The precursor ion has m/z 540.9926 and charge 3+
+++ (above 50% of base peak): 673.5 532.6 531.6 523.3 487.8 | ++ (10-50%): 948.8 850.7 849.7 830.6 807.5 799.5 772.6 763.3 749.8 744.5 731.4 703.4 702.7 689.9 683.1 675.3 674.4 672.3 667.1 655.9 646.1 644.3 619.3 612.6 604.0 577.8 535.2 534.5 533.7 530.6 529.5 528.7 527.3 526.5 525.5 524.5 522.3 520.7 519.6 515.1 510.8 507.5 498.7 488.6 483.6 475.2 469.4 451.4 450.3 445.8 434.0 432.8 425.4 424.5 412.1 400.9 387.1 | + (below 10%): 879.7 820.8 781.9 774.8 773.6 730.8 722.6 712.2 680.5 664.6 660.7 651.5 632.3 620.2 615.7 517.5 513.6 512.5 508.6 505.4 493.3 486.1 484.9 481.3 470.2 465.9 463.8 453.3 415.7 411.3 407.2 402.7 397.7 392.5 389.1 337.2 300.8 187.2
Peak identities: 469.4: y4; 526.5: y5; 673.5: y6; 772.6: y7; 387.1: y7++; 577.8: y12++; 655.9: y13++; 712.2: y14++; 849.7: b9; 425.4: b9++; 948.8: b10; 475.2: b10++; 689.9: b14++; 450.3: b4-H2O; 451.4: b4-NH3 or y4-H2O; 674.4: y6 M+1; 773.6: y7 M+1
Proposed peptides:
* TPLRPGGGIVFGPKPK - 0.98
PTMs: none | Formula: C76H125N21O18 | Mass error: +3.0 ppm | Share of listed intensity explained: 20% | Bonds covered: 8 of 15 | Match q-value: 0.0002 | Order not shown by the fragments: T1-P2, P5-I9, P13-K14, P15-K16

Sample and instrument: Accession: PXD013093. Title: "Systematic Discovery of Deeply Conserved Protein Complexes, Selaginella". The sample originates from Selaginella moellendorffii. The proteins underwent trypsin digestion. Note that the instrument was Orbitrap Fusion Lumos. Fragment tolerance: 0.5 m/z.